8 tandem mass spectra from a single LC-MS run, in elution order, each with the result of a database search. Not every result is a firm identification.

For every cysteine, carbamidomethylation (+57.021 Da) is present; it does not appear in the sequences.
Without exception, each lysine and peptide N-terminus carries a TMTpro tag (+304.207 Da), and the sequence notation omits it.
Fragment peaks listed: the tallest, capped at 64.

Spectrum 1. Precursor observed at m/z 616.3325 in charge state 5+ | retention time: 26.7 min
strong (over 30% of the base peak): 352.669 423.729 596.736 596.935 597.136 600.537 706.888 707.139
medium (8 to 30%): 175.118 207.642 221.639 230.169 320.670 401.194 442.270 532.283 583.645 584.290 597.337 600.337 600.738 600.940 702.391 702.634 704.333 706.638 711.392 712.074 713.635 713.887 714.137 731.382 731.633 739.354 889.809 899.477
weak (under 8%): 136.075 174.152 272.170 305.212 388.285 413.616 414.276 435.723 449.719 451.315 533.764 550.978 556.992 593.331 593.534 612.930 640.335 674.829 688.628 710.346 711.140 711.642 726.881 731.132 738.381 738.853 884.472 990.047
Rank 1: KKS[Phospho]QHGAGSSVGDASRPPYR
Certainty: very likely, 90%
Alternatives: n/a
Modifications: phosphorylation on S3
Explained intensity: 37%
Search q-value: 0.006
Interpreted peaks: precursor-H3PO4^5+i (596.94), precursor-H3PO4^5+2i (597.14), precursor-H3PO4^5 (596.74), y7^2 (423.73), precursor-H3PO4^5+3i (597.34), y1 (175.12), y4 (532.28), y15^2+i (739.35), whole tag (305.21), y15^2 (738.85), Y immonium (136.08), y14^2 (710.35), y13^2 (674.83), precursor-NH3^5 (612.93)

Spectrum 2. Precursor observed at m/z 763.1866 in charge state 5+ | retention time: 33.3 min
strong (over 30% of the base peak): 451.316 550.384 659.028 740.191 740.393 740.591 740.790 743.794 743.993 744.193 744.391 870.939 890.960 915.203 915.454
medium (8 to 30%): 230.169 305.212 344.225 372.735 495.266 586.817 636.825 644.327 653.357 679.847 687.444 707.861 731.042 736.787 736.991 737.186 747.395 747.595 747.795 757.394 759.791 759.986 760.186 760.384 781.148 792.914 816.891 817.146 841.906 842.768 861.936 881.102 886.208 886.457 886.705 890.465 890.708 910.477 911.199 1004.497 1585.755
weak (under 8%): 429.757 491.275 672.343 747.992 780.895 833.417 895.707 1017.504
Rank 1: GEAAAERPGEAAVASS[Phospho]PSKANGQENGHVK
Certainty: very likely, 85%
Alternatives: GEAAAERPGEAAVAS[Phospho]SPSKANGQENGHVK (long shot, 10%)
Positional isomers that this scan does not fully resolve.
Modifications: phosphorylation on S16
Explained intensity: 32%
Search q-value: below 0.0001
Interpreted peaks (first sequence): y1 (451.32), b16-H3PO4^2 (870.94), y2 (550.38), precursor-NH3^5+2i (760.19), precursor-NH3^5+i (759.99), precursor-NH3^5+3i (760.38), y8^2 (586.82), b13^2 (757.39), b14^2 (792.91), b12^2 (707.86), y3^2 (344.23), b7^2 (495.27), precursor-NH3^5 (759.79), whole tag (305.21), y4^2 (372.74), y3 (687.44), b10^2 (636.83), b20^3 (842.77), b2 (491.28), b11^2 (672.34), y5^2 (429.76)

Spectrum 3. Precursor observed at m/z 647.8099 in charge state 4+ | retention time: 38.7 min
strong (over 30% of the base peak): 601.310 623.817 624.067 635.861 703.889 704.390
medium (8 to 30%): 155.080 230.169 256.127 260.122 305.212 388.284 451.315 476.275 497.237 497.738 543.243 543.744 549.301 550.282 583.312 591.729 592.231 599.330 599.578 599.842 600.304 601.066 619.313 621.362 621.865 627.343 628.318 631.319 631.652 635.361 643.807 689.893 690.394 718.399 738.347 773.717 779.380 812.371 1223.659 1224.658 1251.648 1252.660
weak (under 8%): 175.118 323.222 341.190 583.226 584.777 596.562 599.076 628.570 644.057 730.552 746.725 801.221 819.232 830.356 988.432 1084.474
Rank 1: GNLELRPGGAHPGTCS[Phospho]PSRPGS
Certainty: very likely, 85%
Alternatives: n/a
Modifications: phosphorylation on S16
Explained intensity: 19%
Interpreted peaks: b11^2 (703.89), y6 (600.30), b10^2 (635.36), b4 (718.40), whole tag (305.21), y11^2+i (592.23), y3 (260.12), b9^2 (599.84), y11^2 (591.73), b2 (476.28), y11-H3PO4 (1084.47)

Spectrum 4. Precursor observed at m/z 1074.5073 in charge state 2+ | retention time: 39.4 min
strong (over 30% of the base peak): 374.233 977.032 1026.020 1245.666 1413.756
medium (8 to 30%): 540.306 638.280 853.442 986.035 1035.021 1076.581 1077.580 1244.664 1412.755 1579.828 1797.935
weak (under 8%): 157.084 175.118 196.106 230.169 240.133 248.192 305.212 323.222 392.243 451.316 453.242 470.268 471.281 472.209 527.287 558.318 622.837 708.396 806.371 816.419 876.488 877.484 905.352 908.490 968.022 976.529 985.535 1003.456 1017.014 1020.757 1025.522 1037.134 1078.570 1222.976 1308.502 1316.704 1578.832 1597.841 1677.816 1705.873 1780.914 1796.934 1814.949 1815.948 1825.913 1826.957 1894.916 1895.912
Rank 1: S[Phospho]PS[Phospho]PAPAPAPAAAAGPPTR
Certainty: near certain, 99%
Alternatives: n/a
Modifications: phosphorylation on S1 and phosphorylation on S3
Explained intensity: 19%
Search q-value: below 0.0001
Interpreted peaks: y14 (1244.66), y16 (1412.76), y12+i (1077.58), y12 (1076.58), b3-H3PO4 (638.28), b16-H3PO4 (1677.82), y10 (908.49), y18-H3PO4 (1578.83), whole tag (305.21), y5 (527.29), b5-H3PO4 (806.37), precursor-H3PO4^2 (1025.52), y4 (470.27), y1 (175.12), y4-NH3 (453.24), b1 (472.21), y14^2 (622.84), b2-H3PO4 (471.28)

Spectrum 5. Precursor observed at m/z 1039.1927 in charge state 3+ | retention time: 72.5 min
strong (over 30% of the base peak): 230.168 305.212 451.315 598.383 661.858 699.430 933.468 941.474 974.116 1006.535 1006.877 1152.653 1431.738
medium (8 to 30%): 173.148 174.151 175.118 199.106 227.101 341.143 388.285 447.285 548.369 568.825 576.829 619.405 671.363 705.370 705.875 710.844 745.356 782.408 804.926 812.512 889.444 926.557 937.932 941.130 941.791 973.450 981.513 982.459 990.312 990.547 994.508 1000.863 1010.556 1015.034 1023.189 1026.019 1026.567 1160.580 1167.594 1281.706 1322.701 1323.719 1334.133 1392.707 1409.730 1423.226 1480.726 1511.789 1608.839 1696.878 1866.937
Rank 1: SKS[Phospho]QDADSPGSSGAPENLTFK
Certainty: very likely, 90%
Alternatives: S[Phospho]KSQDADSPGSSGAPENLTFK (long shot, 10%)
Positional isomers that this scan does not fully resolve.
Modifications: phosphorylation on S3
Explained intensity: 59%
Interpreted peaks (first sequence): precursor-H3PO4^3+i (1006.88), y16^2 (941.47), y1 (451.32), y7 (1152.65), y3 (699.43), b7-H3PO4^2 (661.86), y2 (598.38), precursor-H3PO4^3 (1006.54), b14-H3PO4^2 (933.47), whole tag (305.21), b7^2 (710.84), b14^2 (982.46), PE internal (227.10), y13^2 (804.93), b5-H3PO4^2 (568.83), y7^2 (576.83), b8-H3PO4^2+i (705.88), y4 (812.51), y5 (926.56), b3-H3PO4^2 (447.29), b8-H3PO4 (1409.73), PEN internal (341.14), b7-H3PO4 (1322.70), PE-CO internal (199.11), b10-H3PO4^2 (782.41), y13 (1608.84), b14-H2O^2 (973.45), b8-H2O^2 (745.36), b13-H2O^2 (937.93), y12 (1511.79), b8-H3PO4^2 (705.37)

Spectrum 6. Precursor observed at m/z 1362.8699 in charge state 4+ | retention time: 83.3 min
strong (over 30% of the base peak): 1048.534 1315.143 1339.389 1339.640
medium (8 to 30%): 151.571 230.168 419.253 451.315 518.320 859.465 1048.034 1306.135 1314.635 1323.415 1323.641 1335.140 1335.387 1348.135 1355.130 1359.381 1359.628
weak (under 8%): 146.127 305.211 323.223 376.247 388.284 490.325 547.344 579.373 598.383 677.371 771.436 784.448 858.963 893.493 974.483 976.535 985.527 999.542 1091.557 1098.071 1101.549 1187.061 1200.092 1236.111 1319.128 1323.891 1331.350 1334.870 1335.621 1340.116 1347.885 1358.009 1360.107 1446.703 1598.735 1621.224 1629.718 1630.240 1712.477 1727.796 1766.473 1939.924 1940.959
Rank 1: AVSDWIDEQEKGSS[Phospho]DHAES[Phospho]ENVDVPAEDEGKEGAGEQK
Certainty: long shot, 20%
Alternatives: AVSDWIDEQEKGS[Phospho]S[Phospho]DHAESENVDVPAEDEGKEGAGEQK (long shot, 20%); AVSDWIDEQEKGS[Phospho]SDHAES[Phospho]ENVDVPAEDEGKEGAGEQK (long shot, 20%)
Positional isomers that this scan does not fully resolve.
Interpreted peaks (first sequence): y1 (451.32), b4 (677.37), b1 (376.25), whole tag (305.21), y35^3 (1629.72), b6 (976.54), b7 (1091.56), y6 (893.49), y2 (579.37)

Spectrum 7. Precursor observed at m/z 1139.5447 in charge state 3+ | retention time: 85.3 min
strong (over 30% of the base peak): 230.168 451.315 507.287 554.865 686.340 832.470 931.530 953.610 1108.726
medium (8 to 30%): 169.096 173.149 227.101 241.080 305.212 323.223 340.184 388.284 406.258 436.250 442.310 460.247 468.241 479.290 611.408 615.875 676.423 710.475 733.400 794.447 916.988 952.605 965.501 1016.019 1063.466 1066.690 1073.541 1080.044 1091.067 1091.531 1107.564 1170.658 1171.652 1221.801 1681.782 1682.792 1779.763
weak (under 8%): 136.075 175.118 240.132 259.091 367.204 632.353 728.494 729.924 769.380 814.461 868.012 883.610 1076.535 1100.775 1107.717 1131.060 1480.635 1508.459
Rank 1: TPETVVPAAPELQPSTSTDQPVT[Phospho]PEPTSR
Certainty: very likely, 90%
Alternatives: n/a
Modifications: phosphorylation on T23
Explained intensity: 28%
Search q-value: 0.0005
Interpreted peaks: b6 (931.53), y6 (686.34), b5 (832.47), whole tag (305.21), b1 (406.26), b4 (733.40), PEL internal (340.18), y4 (460.25), PELQ internal (468.24), y9 (1063.47), y16 (1779.76), b9 (1170.66), y16-H3PO4+i (1682.79), y9-H3PO4 (965.50), y16-H3PO4 (1681.78), y1 (175.12), PAA internal (240.13), b3 (632.35), y7-H3PO4 (769.38), b5-H2O (814.46)

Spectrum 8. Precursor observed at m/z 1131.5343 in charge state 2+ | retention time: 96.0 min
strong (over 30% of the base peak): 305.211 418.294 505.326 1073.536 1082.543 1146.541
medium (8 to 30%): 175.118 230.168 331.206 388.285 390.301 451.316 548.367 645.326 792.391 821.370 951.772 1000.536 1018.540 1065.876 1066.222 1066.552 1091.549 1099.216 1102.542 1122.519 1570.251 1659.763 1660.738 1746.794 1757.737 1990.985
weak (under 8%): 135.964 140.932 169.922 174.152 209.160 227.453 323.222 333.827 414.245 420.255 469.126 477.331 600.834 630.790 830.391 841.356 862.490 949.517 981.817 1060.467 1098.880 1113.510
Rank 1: LSPPYSS[Phospho]PQEFAQDVGR
Certainty: near certain, 98%
Alternatives: n/a
Modifications: phosphorylation on S7
Explained intensity: 56%
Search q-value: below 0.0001
Interpreted peaks: precursor-H3PO4^2 (1082.54), y10 (1146.54), b2 (505.33), b1 (418.29), whole tag (305.21), y3 (331.21), y15-H3PO4 (1659.76), y1 (175.12), b7-H3PO4 (1018.54), y16-H3PO4 (1746.79), y7 (792.39), y15 (1757.74), a1 (390.30), precursor-H2O^2 (1122.52), y6 (645.33), b6 (949.52), b5 (862.49), y15-H3PO4^2 (830.39), a2 (477.33)

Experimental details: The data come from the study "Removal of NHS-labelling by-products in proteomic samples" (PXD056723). The study covers Homo sapiens and Bos taurus. Conditions of this sample: strain: Expi293; material: cell line tryptic peptides; treatment: pooled quench conditions; extract: phosphopeptide enriched (Zr IMAC); pooled channels: Tris, hydroxylamine, methylamine quench. Proteins were subjected to digestion with trypsin. Fragmentation: HCD; instrument: Orbitrap Ascend.